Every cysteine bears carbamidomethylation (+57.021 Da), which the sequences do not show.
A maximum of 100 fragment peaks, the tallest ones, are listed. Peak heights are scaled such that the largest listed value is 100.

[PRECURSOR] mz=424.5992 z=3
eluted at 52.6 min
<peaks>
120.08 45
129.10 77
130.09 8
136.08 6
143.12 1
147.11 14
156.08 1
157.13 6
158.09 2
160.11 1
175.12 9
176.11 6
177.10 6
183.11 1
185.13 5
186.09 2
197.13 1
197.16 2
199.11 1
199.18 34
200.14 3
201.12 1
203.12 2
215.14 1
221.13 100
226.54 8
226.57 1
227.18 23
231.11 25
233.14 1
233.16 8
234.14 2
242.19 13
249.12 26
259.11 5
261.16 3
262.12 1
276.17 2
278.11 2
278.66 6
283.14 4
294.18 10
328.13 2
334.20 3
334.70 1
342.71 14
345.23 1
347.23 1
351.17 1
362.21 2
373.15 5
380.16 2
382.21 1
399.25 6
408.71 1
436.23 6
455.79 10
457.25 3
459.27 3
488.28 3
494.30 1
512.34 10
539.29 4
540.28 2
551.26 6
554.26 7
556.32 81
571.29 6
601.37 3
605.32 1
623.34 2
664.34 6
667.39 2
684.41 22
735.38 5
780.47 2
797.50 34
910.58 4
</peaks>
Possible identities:
1) TFIILKPNAVR	secure
Calculated mass: 1270.7761 Da
Mass error: -0.3 ppm
Intensity explained: 67%
Backbone bonds with an ion: 8 of 10
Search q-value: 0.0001
Species: Fervidobacterium pennivorans
Residues the ladder does not order: T1-F2, A9-V10
Matched peaks: 120.08 imm(F), 158.09 y1-NH3, 175.12 y1, 199.18 int II-CO, 221.13 a2, 227.18 int II, 231.11 b2-H2O, 233.16 int FI-CO, 242.19 int LK, 249.12 b2, 261.16 int FI, 278.66 y5(2+), 283.14 int PNA, 334.20 y6-NH3(2+), 342.71 y6(2+), 345.23 y3, 362.21 b3, 382.21 int PNAV, 399.25 y7(2+), 455.79 y8(2+), 459.27 y4, 512.34 y9(2+), 539.29 y5-NH3, 556.32 y5, 667.39 y6-NH3, 684.41 y6, 780.47 y7-NH3, 797.50 y7, 910.58 y8

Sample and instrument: Sample: Fervidobacterium pennivorans DSM 9078. Conditions of this sample: strain: DSM 9078; genome: CP003260. Proteins were subjected to digestion with trypsin. Recorded on Orbitrap Exploris 480.